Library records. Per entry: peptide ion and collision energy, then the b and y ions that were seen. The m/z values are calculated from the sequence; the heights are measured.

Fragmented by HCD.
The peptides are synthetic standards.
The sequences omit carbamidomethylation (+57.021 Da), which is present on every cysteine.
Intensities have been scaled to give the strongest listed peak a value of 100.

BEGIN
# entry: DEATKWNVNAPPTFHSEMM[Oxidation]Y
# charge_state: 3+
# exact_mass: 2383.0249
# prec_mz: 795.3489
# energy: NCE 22
# mz | abundance | ion
182.0812 | 13 | y1
245.0768 | 11 | b2
316.1139 | 3 | b3
329.1166 | 9 | y2
417.1616 | 4 | b4
460.1570 | 3 | y3
472.7273 | 3 | b8++
529.7487 | 20 | b9++
565.2673 | 36 | b10++
613.7936 | 4 | b11++
628.2598 | 100 | y10++
663.7783 | 8 | y11++
720.7997 | 3 | y12++
845.3788 | 5 | b7
944.4472 | 11 | b8
962.9448 | 5 | b17++
1028.4651 | 10 | b18++
1058.4901 | 5 | b9
1070.4850 | 6 | y18++
1101.9828 | 9 | b19++
1129.5272 | 27 | b10
1158.4595 | 15 | y9
1255.5122 | 26 | y10
1326.5493 | 3 | y11
END

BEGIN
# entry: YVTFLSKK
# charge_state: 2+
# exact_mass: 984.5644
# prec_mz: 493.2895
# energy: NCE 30
# mz | abundance | ion
147.1128 | 4 | y1
263.1390 | 23 | b2
275.2078 | 5 | y2
362.2398 | 10 | y3
364.1867 | 4 | b3
411.7578 | 3 | y7++
475.3239 | 10 | y4
622.3923 | 13 | y5
723.4399 | 100 | y6
822.5084 | 13 | y7
END

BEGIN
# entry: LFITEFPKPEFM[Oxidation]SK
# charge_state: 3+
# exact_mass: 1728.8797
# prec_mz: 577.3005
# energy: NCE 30
# mz | abundance | ion
147.1128 | 3 | y1
234.1448 | 6 | y2
261.1598 | 46 | b2
374.2438 | 2 | b3
377.6756 | 1 | y6++
381.1802 | 2 | y3
441.7231 | 3 | y7++
490.2495 | 49 | y8++
528.2487 | 3 | y4
563.7837 | 17 | y9++
628.3050 | 12 | y10++
678.8289 | 55 | y11++
735.3708 | 100 | y12++
754.3440 | 27 | y6
808.9051 | 30 | y13++
882.4390 | 10 | y7
979.4918 | 48 | y8
1126.5602 | 6 | y9
1255.6028 | 2 | y10
1356.6504 | 3 | y11
END

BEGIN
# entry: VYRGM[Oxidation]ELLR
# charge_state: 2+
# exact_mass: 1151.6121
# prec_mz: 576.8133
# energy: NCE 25
# mz | abundance | ion
175.1190 | 100 | y1
263.1390 | 9 | b2
288.2030 | 4 | y2
401.2871 | 58 | y3
419.2401 | 26 | b3
433.2155 | 14 | b7++
445.7475 | 7 | y7++
489.7575 | 4 | b8++
527.2791 | 7 | y8++
734.3865 | 38 | y6
752.3396 | 36 | b6
865.4236 | 20 | b7
978.5077 | 46 | b8
END

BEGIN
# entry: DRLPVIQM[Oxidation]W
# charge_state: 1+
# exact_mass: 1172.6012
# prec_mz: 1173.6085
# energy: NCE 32
# mz | abundance | ion
205.0972 | 15 | y1
272.1353 | 55 | b2
352.1326 | 15 | y2
385.2194 | 65 | b3
480.1911 | 10 | y3
581.3406 | 25 | b5
694.4246 | 30 | b6
789.3964 | 45 | y6
822.4832 | 40 | b7
969.5186 | 15 | b8
1058.5815 | 100 | y8
END

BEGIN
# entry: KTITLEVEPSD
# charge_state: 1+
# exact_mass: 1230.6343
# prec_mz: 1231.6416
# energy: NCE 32
# mz | abundance | ion
221.0768 | 17 | y2
230.1499 | 8 | b2
318.1296 | 58 | y3
343.2340 | 20 | b3
444.2816 | 25 | b4
447.1722 | 5 | y4
557.3657 | 52 | b5
686.4083 | 89 | b6
785.4767 | 93 | b7
914.5193 | 100 | b8
1011.5721 | 7 | b9
END

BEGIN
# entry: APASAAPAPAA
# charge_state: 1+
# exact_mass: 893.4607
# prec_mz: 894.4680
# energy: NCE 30
# mz | abundance | ion
161.0921 | 2 | y2
169.0972 | 23 | b2
240.1343 | 25 | b3
258.1448 | 8 | y3
327.1663 | 57 | b4
329.1819 | 53 | y4
398.2034 | 37 | b5
469.2405 | 7 | b6
566.2933 | 100 | b7
637.3304 | 40 | b8
655.3409 | 32 | y8
726.3781 | 16 | y9
734.3832 | 18 | b9
805.4203 | 15 | b10
823.4308 | 6 | y10
END